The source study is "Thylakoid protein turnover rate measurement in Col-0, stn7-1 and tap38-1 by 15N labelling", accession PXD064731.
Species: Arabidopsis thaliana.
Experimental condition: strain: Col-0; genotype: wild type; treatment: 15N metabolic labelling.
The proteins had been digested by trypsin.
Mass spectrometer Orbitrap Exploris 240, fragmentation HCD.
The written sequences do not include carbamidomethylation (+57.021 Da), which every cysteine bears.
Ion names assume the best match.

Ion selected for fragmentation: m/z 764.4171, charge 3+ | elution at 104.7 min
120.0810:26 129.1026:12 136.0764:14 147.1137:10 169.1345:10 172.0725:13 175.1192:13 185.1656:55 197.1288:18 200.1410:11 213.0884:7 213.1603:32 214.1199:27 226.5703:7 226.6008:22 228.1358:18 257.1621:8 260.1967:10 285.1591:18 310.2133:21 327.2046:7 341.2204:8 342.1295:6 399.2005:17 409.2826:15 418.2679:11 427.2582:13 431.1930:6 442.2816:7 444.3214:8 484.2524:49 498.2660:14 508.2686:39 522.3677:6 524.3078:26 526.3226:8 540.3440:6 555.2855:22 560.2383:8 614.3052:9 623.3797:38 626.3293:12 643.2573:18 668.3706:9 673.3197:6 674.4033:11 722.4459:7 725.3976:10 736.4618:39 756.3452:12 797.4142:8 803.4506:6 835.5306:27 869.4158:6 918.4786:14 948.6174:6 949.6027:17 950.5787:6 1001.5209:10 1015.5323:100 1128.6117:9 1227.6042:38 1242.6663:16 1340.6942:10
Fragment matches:
y1 +R 175.1192
y4 +PPD 484.2524
y6 +LA 668.3706
y7 +E 797.4142
y9 +GF 1001.5209
y11 +PE 1227.6042
y11 2+ 614.3052
y12 +L 1340.6942
b2 +(+43.01)-GA 172.0725
b3 +L 285.1591
b4 +N 399.2005
b5 +V 498.2660
b6 +G 555.2855
b7 +A 626.3293
b8 +V 725.3976
a3 257.1621
internal VGA 228.1358
internal LNV 327.2046
internal GAVL 341.2204
internal PEGF 431.1930
internal PEGFE 560.2383
internal PEGFEL 673.3197
imm. F 120.0810
Matches:
1. (+43.01)-GALNVGAVLILPEGFELAPPDR [strong, 90%]
Molecular formula: C104H167N27O31; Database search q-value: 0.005; Neutral mass: 2290.229 Da